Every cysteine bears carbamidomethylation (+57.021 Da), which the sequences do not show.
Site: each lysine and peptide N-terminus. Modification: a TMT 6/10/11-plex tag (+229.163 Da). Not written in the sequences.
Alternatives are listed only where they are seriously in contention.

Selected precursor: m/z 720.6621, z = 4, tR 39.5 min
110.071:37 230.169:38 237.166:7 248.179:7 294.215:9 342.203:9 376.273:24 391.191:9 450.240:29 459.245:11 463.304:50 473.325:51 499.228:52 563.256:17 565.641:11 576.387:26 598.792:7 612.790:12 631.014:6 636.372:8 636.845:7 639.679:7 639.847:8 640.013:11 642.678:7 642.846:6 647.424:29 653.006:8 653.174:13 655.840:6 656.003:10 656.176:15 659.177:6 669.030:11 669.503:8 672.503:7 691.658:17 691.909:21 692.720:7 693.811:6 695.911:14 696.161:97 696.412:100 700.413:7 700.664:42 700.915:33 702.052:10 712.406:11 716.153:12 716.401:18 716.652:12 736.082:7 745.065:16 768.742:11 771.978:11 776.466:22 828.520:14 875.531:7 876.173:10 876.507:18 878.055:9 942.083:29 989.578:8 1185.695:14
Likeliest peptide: VERS[+79.9663]TDQVIKPVNVEALSK (0.98)
PTMs: phosphorylation on S4; Calculated monoisotopic mass: 2878.6138 Da; Precursor mass error: +1.9 ppm; Share of listed intensity explained: 62%; Bond coverage: 13 of 18; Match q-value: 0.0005; Protein match: Protein-tyrosine sulfotransferase 1 (tpst1, Q9PTE6); Taxon: Danio rerio; Measured neutral mass: 2878.619 Da
Fragment ions: cleaved tag at 230.169 | b4-H3PO4^2 at 342.203 | y1 at 376.273 | b4^2 at 391.191 | b6-H3PO4^2 at 450.240 | y2 at 463.304 | b6^2 at 499.228 | b7^2 at 563.256 | b10^3 at 565.641 | y3 at 576.387 | b8^2 at 612.790 | b12^3 at 631.014 | y4 at 647.424 | b13^3 at 669.030 | precursor-H3PO4^4 at 696.161 | precursor-H3PO4^4 13C at 696.412 | y15^3 at 700.413 | b14^3 at 702.052 | precursor-H2O^4 at 716.153 | precursor-NH3^4 at 716.401 | precursor-NH3^4 13C at 716.652 | b15^3 at 745.065 | b16^3 at 768.742 | y10^2 at 771.978 | y5 at 776.466 | y11^2 at 828.520 | y6 at 875.531 | y12^2 at 878.055 | y13^2 at 942.083 | y7 at 989.578 | y9 at 1185.695

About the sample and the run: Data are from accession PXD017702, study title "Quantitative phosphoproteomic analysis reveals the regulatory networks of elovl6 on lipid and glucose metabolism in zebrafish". Sample: Danio rerio. The sample: material: liver; extract: IMAC phosphopeptide enrichment; tmt mix: wild type and elovl6 knockout livers. Protein cleavage by trypsin. Acquisition: HCD on Q Exactive Plus.